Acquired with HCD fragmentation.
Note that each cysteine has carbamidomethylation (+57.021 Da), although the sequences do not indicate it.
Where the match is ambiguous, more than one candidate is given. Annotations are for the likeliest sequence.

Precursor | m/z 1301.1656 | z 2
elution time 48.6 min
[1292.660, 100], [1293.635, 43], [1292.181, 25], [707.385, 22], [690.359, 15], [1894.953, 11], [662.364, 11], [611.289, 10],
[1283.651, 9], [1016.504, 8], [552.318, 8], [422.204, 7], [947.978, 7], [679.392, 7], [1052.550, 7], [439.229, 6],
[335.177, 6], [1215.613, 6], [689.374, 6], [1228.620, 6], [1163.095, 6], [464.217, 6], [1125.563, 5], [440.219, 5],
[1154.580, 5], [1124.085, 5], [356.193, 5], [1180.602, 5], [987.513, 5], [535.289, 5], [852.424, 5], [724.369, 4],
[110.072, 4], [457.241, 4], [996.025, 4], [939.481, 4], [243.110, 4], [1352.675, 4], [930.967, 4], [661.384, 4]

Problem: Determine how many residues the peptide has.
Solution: 23 amino acid residues.

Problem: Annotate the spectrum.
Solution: imm(H) at 110.072, b2 at 243.110, y3 at 335.177, b3 at 356.193, b4-H2O at 439.229, b4-NH3 at 440.219, b4 at 457.241, y4 at 464.217, b5-H2O at 552.318, y5 at 611.289, a6 at 679.392, b6-H2O at 689.374, b6-NH3 at 690.359, b6 at 707.385, y6 at 724.369, y7 at 852.424, b17-NH3++ at 930.967, b17++ at 939.481, y17++ at 947.978, b18-NH3++ at 987.513, b18++ at 996.025, y18++ at 1016.504, y9 at 1052.550, b20-NH3++ at 1125.563, y10 at 1215.613, y22-NH3++ at 1228.620, parent-NH3++ at 1292.660, y11 at 1352.675, y17 at 1894.953

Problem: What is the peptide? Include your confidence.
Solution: QNLTLHPASSSLHYSLQLFEGMK
Confidence: very strong

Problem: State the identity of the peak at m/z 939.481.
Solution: Ion b17++ is the peak at m/z 939.481: the first 17 residues (QNLTLHPASSSLHYSLQ), charge 2+.

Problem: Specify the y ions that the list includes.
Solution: y3, y4, y5, y6, y7, y9, y10, y11, y17 and y18.

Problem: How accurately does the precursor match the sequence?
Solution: Using the theoretical m/z of 1301.1601, one obtains an error of +4.2 ppm.